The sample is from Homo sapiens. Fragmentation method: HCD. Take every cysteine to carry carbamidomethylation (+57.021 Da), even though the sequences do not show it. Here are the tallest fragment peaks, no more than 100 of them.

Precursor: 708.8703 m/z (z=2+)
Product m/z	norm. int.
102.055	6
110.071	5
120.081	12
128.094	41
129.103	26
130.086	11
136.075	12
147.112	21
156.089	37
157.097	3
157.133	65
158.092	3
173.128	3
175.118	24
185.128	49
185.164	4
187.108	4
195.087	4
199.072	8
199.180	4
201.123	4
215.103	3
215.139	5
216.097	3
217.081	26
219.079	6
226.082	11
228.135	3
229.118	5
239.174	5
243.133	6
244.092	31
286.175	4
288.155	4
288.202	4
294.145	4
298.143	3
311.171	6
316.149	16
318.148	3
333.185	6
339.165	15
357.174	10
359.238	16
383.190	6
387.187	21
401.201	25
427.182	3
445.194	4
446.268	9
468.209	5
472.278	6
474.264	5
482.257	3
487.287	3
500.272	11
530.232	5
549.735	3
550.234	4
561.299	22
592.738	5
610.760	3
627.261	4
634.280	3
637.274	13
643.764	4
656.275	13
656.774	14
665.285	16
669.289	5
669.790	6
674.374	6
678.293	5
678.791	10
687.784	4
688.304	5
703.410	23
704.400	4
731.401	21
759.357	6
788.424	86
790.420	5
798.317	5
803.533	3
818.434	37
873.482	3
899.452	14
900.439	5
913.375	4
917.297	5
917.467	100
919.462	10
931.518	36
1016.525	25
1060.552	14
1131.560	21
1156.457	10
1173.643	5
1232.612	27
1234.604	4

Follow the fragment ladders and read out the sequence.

The precursor appears at m/z 708.8703 with charge 2+; its neutral mass is 1415.726 Da.

Here is the y series, read from the C-terminus and starting from water plus a proton (19.018):
y1 175.118: +156.100 = R
y2 288.202: +113.084 = L/I
y3 359.238: +71.036 = A
y4 474.264: +115.026 = D
y5 561.299: +87.035 = S
y6 674.374: +113.075 = L/I
y7 731.401: +57.027 = G
y8 788.424: +57.023 = G
y9 917.467: +129.043 = E
y10 1016.525: +99.058 = V
y11 1131.560: +115.035 = D
y12 1232.612: +101.052 = T
Gap between the last y ion and the whole peptide (MH+): 184.12 = a gap consistent with A + L/I

b fragments, read from the N-terminus, starting with one proton (1.007):
b2 185.128: +184.121 = a gap consistent with A + L/I
b3 286.175: +101.047 = T
b4 401.201: +115.026 = D
b5 500.272: +99.071 = V

Sequence with mass gaps: <184.121>TDVEGGLSDALR. L is written for L/I.

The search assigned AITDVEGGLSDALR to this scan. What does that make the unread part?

The gap of 184.121 is AI, calculated 184.121.
Its calculated mass is 1415.726 Da, and the precursor gives 1415.726.

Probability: 99%
Ion assignments: 102.055 Imm-E, 157.133 a2, 158.092 y1-NH3, 173.128 internal LS-CO, 175.118 y1, 185.128 b2, 187.108 internal DV-CO, 199.072 internal TD-H2O, 201.123 internal LS, 215.103 internal DV, 215.139 internal IT, 217.081 internal TD, 226.082 internal EGG-H2O, 228.135 internal GGL, 229.118 internal VE, 244.092 internal EGG, 286.175 b3, 288.202 y2, 316.149 internal TDV, 357.174 internal EGGL, 359.238 y3, 383.190 b4-H2O, 387.187 internal LSDA, 401.201 b4, 445.194 internal TDVE, 472.278 a5, 474.264 y4, 482.257 b5-H2O, 500.272 b5, 561.299 y5, 674.374 y6, 731.401 y7, 788.424 y8, 899.452 y9-H2O, 900.439 y9-NH3, 917.467 y9, 1016.525 y10, 1131.560 y11, 1232.612 y12